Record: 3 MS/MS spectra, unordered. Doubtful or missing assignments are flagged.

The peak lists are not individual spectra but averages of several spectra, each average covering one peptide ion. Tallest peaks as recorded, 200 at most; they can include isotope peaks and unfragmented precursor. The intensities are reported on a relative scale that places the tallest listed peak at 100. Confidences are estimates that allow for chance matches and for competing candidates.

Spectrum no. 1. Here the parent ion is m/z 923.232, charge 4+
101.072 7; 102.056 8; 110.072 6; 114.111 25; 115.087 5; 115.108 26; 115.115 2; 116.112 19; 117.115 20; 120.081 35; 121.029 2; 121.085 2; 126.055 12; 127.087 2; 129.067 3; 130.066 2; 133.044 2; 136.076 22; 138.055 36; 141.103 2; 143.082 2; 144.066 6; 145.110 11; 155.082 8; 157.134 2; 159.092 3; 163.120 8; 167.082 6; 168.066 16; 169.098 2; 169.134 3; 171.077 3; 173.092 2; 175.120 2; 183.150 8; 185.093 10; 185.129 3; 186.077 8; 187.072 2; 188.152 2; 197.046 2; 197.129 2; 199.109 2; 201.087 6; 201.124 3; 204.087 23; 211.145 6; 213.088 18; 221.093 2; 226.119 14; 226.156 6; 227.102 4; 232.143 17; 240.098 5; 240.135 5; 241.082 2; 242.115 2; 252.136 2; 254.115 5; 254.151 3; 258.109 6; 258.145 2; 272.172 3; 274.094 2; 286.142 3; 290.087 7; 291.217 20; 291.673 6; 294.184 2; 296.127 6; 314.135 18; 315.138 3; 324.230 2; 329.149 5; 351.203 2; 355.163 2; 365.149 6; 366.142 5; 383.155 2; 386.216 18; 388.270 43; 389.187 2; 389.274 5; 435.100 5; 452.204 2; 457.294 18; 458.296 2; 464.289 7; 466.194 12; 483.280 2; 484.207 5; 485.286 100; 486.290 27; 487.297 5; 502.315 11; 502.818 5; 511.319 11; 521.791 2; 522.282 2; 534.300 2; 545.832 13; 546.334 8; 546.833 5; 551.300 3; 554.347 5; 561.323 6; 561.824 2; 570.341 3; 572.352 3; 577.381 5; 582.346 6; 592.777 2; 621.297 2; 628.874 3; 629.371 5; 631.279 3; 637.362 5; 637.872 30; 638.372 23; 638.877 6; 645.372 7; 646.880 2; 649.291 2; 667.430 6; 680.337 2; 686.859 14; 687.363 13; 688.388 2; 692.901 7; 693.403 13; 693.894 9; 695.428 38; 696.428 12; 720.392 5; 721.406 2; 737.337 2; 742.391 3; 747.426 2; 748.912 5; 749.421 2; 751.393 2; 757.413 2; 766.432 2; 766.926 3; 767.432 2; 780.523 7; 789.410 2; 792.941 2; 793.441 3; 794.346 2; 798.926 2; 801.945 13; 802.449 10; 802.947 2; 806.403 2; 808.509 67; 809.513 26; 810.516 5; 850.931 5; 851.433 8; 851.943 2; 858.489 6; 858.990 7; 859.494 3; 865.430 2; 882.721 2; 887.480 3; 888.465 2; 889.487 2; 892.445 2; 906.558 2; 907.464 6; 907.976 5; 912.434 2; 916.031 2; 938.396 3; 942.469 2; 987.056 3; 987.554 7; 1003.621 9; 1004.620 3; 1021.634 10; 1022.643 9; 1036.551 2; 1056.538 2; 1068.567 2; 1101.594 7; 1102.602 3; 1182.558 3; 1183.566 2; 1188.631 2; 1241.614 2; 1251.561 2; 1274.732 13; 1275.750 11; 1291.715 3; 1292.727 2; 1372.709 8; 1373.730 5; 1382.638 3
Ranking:
* (itraq4)-SPGVPLLPDTSTFYGSLIAEQPSSPPVRPS(ph)PK(itraq4) (more likely than not, 75%)
* (itraq4)-SPGVPLLPDTSTFYGSLIAEQPSS(ph)PPVRPSPK(itraq4) (less likely, 20%)
Taxon: Mus musculus
Identified fragments under the best match: 485.29 (b4) | 808.51 (b7) | 388.27 (y2) | 695.43 (b6) | 120.08 (imm F) | 637.87 (y11-H3PO4 2+) | 486.29 (b4 iso1) | 809.51 (b7 iso1) | 115.11 (tag reporter) | 114.11 (tag reporter) | 638.37 (y11-H3PO4 2+ iso1) | 136.08 (imm Y) | 117.12 (tag reporter) | 291.22 (y1) | 116.11 (tag reporter) | 314.14 (int. PDT) | 457.29 (y3-H3PO4) | 386.22 (b3) | 213.09 (int. PD) | 232.14 (b1) | 686.86 (y11 2+) | 226.12 (int. QP) | 1274.73 (y11-H3PO4) | 801.95 (y14-H3PO4 2+) | 687.36 (y11 2+ iso1) | 545.83 (y9-H3PO4 2+) | 696.43 (b6 iso1) | 145.11 (intact tag) | 1275.75 (y11-H3PO4 iso1) | 502.32 (y8-H3PO4 2+) | 185.09 (int. PS) | 802.45 (y14-H3PO4 2+ iso1) | 1003.62 (y8-H3PO4) | 1372.71 (y11) | 155.08 (int. PG) | 546.33 (y9-H3PO4 2+ iso1) | 102.06 (imm E) | 183.15 (int. PL-CO) | 851.43 (y14 2+ iso1) | 464.29 (int. PGVPL) | 101.07 (imm Q) | 858.99 (y15-H3PO4 2+ iso1) | 780.52 (a7) | 1101.59 (y8) | 582.35 (b5) | 296.13 (int. PDT-H2O) | 858.49 (y15-H3PO4 2+) | 201.09 (int. AE) | 258.11 (int. EQ) | 638.88 (y11-H3PO4 2+ iso2) | 167.08 (int. PS-H2O) | 211.15 (int. PL) | 667.43 (a6) | 850.93 (y14 2+) | 329.15 (int. AEQ) | 240.10 (int. EQ-H2O) | 637.36 (int. PLLPDT) | 554.35 (y4-H3PO4) | 487.30 (b4 iso2) | 389.27 (y2 iso1) | 810.52 (b7 iso2) | 1373.73 (y11 iso1) | 546.83 (y9-H3PO4 2+ iso2) | 502.82 (y8-H3PO4 2+ iso1) | 240.14 (int. GSL-H2O) | 577.38 (int. PGVPLL) | 169.13 (int. VP-CO) | 1291.72 (b12-H2O) | 254.15 (int. PGV) | 859.49 (y15-H3PO4 2+ iso2) | 742.39 (y12-NH3 2+) | 1102.60 (y8 iso1) | 551.30 (y8 2+) | 201.12 (int. SL) | 1004.62 (y8-H3PO4 iso1) | 185.13 (int. IA) | 315.14 (int. PDT iso1) | 766.93 (y13-H3PO4 2+ iso1) | 987.06 (y18-H3PO4 2+) | 157.13 (int. IA-CO) | 355.16 (int. EQP) | 767.43 (y13-H3PO4 2+ iso2) | 173.09 (int. AE-CO) | 1292.73 (b12-H2O iso1) | 324.23 (int. PLL) | 766.43 (y13-H3PO4 2+) | 294.18 (int. PPV) | 1068.57 (y19-H3PO4 2+) | 851.94 (y14 2+ iso2) | 1241.61 (y21 2+) | 351.20 (int. PGVP) | 806.40 (y13-H2O 2+) | 221.09 (int. YG) | 1188.63 (y9) | 458.30 (y3-H3PO4 iso1) | 121.09 (imm F iso1) | 127.09 (int. PG-CO) | 906.56 (y7-H3PO4) | 258.15 (int. GSL) | 889.49 (y6-H2O) | 649.29 (int. PDTSTF) | 115.12 (tag reporter) | 802.95 (y14-H3PO4 2+ iso2) | 197.13 (int. VP)

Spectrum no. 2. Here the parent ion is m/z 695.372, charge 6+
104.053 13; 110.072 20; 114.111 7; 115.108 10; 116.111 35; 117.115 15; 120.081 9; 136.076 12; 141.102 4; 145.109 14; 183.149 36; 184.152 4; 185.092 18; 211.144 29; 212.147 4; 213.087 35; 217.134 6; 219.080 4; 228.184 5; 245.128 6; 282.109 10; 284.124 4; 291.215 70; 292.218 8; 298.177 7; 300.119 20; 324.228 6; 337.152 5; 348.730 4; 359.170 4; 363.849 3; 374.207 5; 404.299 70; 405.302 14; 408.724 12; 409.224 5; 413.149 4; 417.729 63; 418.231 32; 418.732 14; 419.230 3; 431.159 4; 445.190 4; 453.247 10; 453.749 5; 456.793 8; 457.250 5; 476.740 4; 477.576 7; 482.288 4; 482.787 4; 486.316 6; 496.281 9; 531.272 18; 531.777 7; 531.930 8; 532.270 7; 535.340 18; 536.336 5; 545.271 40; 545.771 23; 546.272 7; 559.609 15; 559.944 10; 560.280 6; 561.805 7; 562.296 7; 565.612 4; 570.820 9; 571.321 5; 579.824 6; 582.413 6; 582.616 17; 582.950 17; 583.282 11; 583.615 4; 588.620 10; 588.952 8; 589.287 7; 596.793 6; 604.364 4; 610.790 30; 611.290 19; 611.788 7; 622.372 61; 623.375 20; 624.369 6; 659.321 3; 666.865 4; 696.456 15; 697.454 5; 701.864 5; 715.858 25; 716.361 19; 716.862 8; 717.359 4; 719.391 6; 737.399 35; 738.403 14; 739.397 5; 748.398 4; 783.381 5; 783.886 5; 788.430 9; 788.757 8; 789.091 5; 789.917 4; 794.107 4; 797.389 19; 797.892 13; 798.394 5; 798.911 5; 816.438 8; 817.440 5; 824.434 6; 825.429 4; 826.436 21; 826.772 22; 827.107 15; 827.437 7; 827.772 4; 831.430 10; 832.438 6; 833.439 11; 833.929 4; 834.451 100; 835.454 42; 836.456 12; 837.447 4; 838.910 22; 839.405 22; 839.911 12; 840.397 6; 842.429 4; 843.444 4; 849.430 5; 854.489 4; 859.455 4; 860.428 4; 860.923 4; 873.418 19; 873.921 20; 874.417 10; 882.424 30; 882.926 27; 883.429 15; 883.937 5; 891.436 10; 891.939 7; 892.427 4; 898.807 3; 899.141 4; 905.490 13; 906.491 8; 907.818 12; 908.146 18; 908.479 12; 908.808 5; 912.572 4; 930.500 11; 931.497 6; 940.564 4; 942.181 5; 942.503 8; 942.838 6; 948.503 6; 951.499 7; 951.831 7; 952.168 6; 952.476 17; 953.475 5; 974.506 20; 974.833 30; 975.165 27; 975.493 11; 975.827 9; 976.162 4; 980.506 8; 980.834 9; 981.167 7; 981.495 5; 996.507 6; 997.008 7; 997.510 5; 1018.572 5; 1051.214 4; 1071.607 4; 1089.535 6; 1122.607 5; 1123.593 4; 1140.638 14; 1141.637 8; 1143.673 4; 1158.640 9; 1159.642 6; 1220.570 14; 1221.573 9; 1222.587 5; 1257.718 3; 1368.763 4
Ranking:
* (itraq4)-RSS(ph)QGVLHMPLYTSPIVK(itraq4)NPFMSPLLAPDSMLK(itraq4) (about even, 55%)
* (itraq4)-RS(ph)SQGVLHMPLYTSPIVK(itraq4)NPFMSPLLAPDSMLK(itraq4) (about even, 45%)
Taxon: Mus musculus
Identified fragments under the best match: 834.45 (y6) | 404.30 (y2) | 291.22 (y1) | 417.73 (y6 2+) | 622.37 (y4) | 835.45 (y6 iso1) | 545.27 (b8 2+) | 183.15 (int. PL-CO) | 116.11 (tag reporter) | 213.09 (int. PD) | 737.40 (y5) | 418.23 (y6 2+ iso1) | 882.42 (b14-H2O 2+) | 610.79 (b9 2+) | 211.14 (int. PL) | 882.93 (b14-H2O 2+ iso1) | 715.86 (b11 2+) | 545.77 (b8 2+ iso1) | 839.41 (b13-H2O 2+ iso1) | 826.77 (b19 3+ iso1) | 838.91 (b13-H2O 2+) | 826.44 (b19 3+) | 110.07 (imm H) | 300.12 (int. PDS) | 623.38 (y4 iso1) | 716.36 (b11 2+ iso1) | 611.29 (b9 2+ iso1) | 797.39 (b12 2+) | 185.09 (int. SP) | 535.34 (y3) | 908.15 (b21 3+ iso1) | 952.48 (b7) | 827.11 (b19 3+ iso2) | 117.12 (tag reporter) | 696.46 (int. PIVK(itraq4)N) | 883.43 (b14-H2O 2+ iso2) | 405.30 (y2 iso1) | 738.40 (y5 iso1) | 1220.57 (b9) | 145.11 (intact tag) | 418.73 (y6 2+ iso2) | 797.89 (b12 2+ iso1) | 905.49 (y7) | 104.05 (imm M) | 907.82 (b21 3+) | 836.46 (y6 iso2) | 136.08 (imm Y) | 408.72 (y6-H2O 2+) | 839.91 (b13-H2O 2+ iso2) | 908.48 (b21 3+ iso2) | 115.11 (tag reporter) | 453.25 (y7 2+) | 891.44 (b14 2+) | 282.11 (int. PDS-H2O) | 496.28 (b8-H3PO4 2+) | 788.43 (b18 3+) | 1221.57 (b9 iso1) | 980.83 (b23 3+ iso1) | 120.08 (imm F) | 292.22 (y1 iso1) | 788.76 (b18 3+ iso1) | 906.49 (y7 iso1) | 816.44 (y6-H2O) | 716.86 (b11 2+ iso2) | 531.93 (b12 3+) | 980.51 (b23 3+) | 298.18 (int. SPI) | 827.44 (b19 3+ iso3) | 562.30 (int. PLYTS) | 951.83 (b22 3+ iso1) | 477.58 (b11 3+) | 611.79 (b9 2+ iso2) | 951.50 (b22 3+) | 997.01 (b16 2+ iso1) | 561.81 (b9-H3PO4 2+) | 891.94 (b14 2+ iso1) | 532.27 (b12 3+ iso1) | 546.27 (b8 2+ iso2) | 981.17 (b23 3+ iso2) | 114.11 (tag reporter) | 952.17 (b22 3+ iso2) | 624.37 (y4 iso2) | 1089.54 (b8) | 324.23 (int. PLL) | 217.13 (int. PF-CO) | 996.51 (b16 2+) | 582.41 (int. PIVK(itraq4)) | 486.32 (int. VK(itraq4)N) | 245.13 (int. PF) | 719.39 (y5-H2O) | 453.75 (y7 2+ iso1) | 908.81 (b21 3+ iso3) | 883.94 (b14-H2O 2+ iso3) | 1222.59 (b9 iso2) | 1122.61 (b9-H3PO4) | 409.22 (y6-H2O 2+ iso1) | 817.44 (y6-H2O iso1) | 789.09 (b18 3+ iso2) | 1018.57 (y8) | 374.21 (int. PLY) | 697.45 (int. PIVK(itraq4)N iso1) | 739.40 (y5 iso2) | 997.51 (b16 2+ iso2) | 798.39 (b12 2+ iso2) | 536.34 (y3 iso1) | 981.50 (b23 3+ iso3) | 953.48 (b7 iso1) | 431.16 (int. PDSM) | 717.36 (b11 2+ iso3) | 1123.59 (b9-H3PO4 iso1) | 837.45 (y14-NH3 2+) | 359.17 (int. NPF) | 476.74 (b7 2+) | 854.49 (b7-H3PO4) | 666.87 (b11-H3PO4 2+) | 284.12 (int. APD) | 892.43 (b14 2+ iso2) | 184.15 (int. PL-CO iso1) | 219.08 (int. MS) | 604.36 (y4-H2O) | 565.61 (b13 3+) | 212.15 (int. PL iso1) | 748.40 (b12-H3PO4 2+) | 419.23 (y6 2+ iso3) | 659.32 (b10 2+) | 363.85 (b8 3+)

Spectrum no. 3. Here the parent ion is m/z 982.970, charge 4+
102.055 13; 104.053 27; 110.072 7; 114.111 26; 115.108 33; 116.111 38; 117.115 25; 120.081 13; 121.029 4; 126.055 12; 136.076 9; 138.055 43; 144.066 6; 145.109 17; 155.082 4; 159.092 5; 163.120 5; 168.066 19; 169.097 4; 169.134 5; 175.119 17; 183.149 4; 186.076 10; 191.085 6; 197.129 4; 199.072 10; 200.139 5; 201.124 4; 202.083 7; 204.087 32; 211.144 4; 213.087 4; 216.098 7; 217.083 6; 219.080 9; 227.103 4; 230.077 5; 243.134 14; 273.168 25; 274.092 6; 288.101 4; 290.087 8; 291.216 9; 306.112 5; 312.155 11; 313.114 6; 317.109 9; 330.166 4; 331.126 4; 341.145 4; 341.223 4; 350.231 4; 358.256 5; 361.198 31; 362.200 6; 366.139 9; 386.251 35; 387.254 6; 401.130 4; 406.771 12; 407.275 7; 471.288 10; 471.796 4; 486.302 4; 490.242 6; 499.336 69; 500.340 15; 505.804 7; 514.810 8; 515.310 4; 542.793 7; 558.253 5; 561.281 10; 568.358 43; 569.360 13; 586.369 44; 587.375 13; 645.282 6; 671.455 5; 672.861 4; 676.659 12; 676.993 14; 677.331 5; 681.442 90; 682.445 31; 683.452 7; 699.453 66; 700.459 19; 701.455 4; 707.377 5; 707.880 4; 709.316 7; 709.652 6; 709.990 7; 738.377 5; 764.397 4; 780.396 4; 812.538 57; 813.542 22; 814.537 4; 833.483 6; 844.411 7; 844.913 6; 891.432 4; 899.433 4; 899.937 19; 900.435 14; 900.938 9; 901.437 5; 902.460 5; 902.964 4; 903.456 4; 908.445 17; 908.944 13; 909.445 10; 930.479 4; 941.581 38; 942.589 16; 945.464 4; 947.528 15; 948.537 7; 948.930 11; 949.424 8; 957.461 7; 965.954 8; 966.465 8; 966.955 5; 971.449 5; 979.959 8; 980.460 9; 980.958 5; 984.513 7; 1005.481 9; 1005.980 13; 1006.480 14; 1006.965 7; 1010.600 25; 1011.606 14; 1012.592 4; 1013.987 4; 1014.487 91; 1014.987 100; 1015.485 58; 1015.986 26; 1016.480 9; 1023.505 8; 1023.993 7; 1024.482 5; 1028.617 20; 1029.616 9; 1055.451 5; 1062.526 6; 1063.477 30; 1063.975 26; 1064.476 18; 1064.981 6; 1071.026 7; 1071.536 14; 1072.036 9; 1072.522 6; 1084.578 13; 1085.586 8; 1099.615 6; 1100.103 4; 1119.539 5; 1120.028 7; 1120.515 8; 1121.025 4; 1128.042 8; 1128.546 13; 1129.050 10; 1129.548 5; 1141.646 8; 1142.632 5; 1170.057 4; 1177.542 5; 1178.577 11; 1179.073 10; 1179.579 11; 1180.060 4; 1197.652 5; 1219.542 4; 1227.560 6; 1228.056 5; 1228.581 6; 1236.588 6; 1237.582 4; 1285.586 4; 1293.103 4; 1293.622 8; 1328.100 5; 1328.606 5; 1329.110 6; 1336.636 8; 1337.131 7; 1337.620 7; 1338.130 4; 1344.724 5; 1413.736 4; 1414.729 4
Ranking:
* (itraq4)-QIISILESMSNDTNLPDQC(cam)NS(ph)FLHNK(itraq4)AEWR (almost certain, 99%)
Formula: C160[13C]6H263N46[15N]2O56PS2
Matched intensity: 74%
Taxon: Mus musculus
Order not fixed by the main ion series: M9-D12, T13-L15, P16-S21
Identified fragments: 1014.99 (y15-H3PO4 2+ iso1) | 1014.49 (y15-H3PO4 2+) | 681.44 (b5-H2O) | 499.34 (b3) | 699.45 (b5) | 1015.49 (y15-H3PO4 2+ iso2) | 812.54 (b6) | 586.37 (b4) | 568.36 (b4-H2O) | 116.11 (tag reporter) | 941.58 (b7) | 386.25 (b2) | 115.11 (tag reporter) | 682.45 (b5-H2O iso1) | 361.20 (y2) | 1063.48 (y15 2+) | 104.05 (imm M) | 1063.98 (y15 2+ iso1) | 1015.99 (y15-H3PO4 2+ iso3) | 114.11 (tag reporter) | 117.12 (tag reporter) | 1010.60 (b8-H2O) | 273.17 (b1) | 813.54 (b6 iso1) | 1028.62 (b8) | 700.46 (b5 iso1) | 1064.48 (y15 2+ iso2) | 175.12 (y1) | 908.45 (y13-H3PO4 2+) | 145.11 (intact tag) | 942.59 (b7 iso1) | 500.34 (b3 iso1) | 947.53 (y6) | 1071.54 (y16-H3PO4 2+ iso1) | 243.13 (int. LE) | 1011.61 (b8-H2O iso1) | 569.36 (b4-H2O iso1) | 1084.58 (y7) | 102.06 (imm E) | 120.08 (imm F) | 587.38 (b4 iso1) | 908.94 (y13-H3PO4 2+ iso1) | 1128.55 (y17-H3PO4 2+ iso1) | 312.16 (int. LES-H2O) | 1178.58 (y18-H3PO4 2+) | 1179.58 (y18-H3PO4 2+ iso2) | 948.93 (y13-NH3 2+) | 1179.07 (y18-H3PO4 2+ iso1) | 909.45 (y13-H3PO4 2+ iso2) | 561.28 (y4) | 1129.05 (y17-H3PO4 2+ iso2) | 199.07 (int. ES-H2O) | 1029.62 (b8 iso1) | 1072.04 (y16-H3PO4 2+ iso2) | 317.11 (int. SND) | 219.08 (int. SM) | 966.47 (y14-H3PO4 2+ iso1) | 1128.04 (y17-H3PO4 2+) | 949.42 (y13-NH3 2+ iso1) | 1085.59 (y7 iso1) | 1141.65 (b9-H2O) | 1336.64 (y21-H3PO4 2+) | 1293.62 (y20-H3PO4 2+ iso1) | 965.95 (y14-H3PO4 2+) | 216.10 (int. TN) | 683.45 (b5-H2O iso2) | 709.32 (y15 3+) | 1337.62 (y21-H3PO4 2+ iso2) | 709.99 (y15 3+ iso2) | 1337.13 (y21-H3PO4 2+ iso1) | 1071.03 (y16-H3PO4 2+) | 542.79 (y7 2+) | 844.41 (y12-H3PO4 2+) | 948.54 (y6 iso1) | 202.08 (int. SN) | 110.07 (imm H) | 1227.56 (y18 2+) | 490.24 (y3) | 1064.98 (y15 2+ iso3) | 191.09 (int. SM-CO) | 1072.52 (y16-H3PO4 2+ iso3) | 313.11 (int. NDT-H2O) | 217.08 (int. ES) | 833.48 (y5) | 709.65 (y15 3+ iso1) | 362.20 (y2 iso1) | 844.91 (y12-H3PO4 2+ iso1) | 387.25 (int. NK(itraq4)) | 1142.63 (b9-NH3) | 1129.55 (y17-H3PO4 2+ iso3) | 358.26 (a2) | 1197.65 (y8) | 671.46 (a5) | 230.08 (int. ND) | 306.11 (int. SMS) | 1344.72 (y9) | 707.38 (y10-H3PO4 2+) | 159.09 (imm W) | 1228.06 (y18 2+ iso1) | 966.96 (y14-H3PO4 2+ iso2) | 330.17 (int. LES) | 764.40 (y11-H3PO4 2+) | 183.15 (int. LP-CO) | 213.09 (int. PD) | 341.15 (int. PDQ) | 288.10 (int. SMS-H2O) | 814.54 (b6 iso2) | 201.12 (int. IS) | 707.88 (y10-H3PO4 2+ iso1) | 1338.13 (y21-H3PO4 2+ iso3) | 701.46 (b5 iso2) | 1293.10 (y20-H3PO4 2+) | 211.14 (int. LP) | 331.13 (int. NDT)

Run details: The sample was taken from Mus musculus. Spectra were acquired by HCD fragmentation.